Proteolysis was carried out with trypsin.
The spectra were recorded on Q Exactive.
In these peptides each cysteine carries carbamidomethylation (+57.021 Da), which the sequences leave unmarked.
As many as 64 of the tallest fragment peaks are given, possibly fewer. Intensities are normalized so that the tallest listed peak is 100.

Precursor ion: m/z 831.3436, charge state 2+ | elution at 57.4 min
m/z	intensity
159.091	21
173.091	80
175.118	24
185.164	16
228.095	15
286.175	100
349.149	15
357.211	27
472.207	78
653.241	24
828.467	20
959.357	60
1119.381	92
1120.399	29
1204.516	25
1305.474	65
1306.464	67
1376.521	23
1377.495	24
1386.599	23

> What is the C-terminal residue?
Arginine, R.

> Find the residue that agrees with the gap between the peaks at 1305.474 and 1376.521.
Difference 71.047, in line with alanine (A) (residue mass 71.037).

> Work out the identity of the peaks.
y1 (175.12), y3 (472.21), y7 (959.36), y8 (1119.38), y9 (1305.47), y9 2+ (653.24), y10 (1376.52), b2 (173.09), b3 (286.18), b4 (357.21), imm W (159.09)

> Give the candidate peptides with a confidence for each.
1. TALAWCNEEDHCR (prob. 99%)

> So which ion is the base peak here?
m/z: 286.175 | Ion: b3 | Description: the first 3 residues (TAL), charge 1+

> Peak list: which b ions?
b2, b3 and b4.

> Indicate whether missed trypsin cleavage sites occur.
The peptide contains none.

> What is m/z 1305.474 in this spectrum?
The identity of the m/z 1305.474 peak is y9: the last 9 residues (WCNEEDHCR), charge 1+.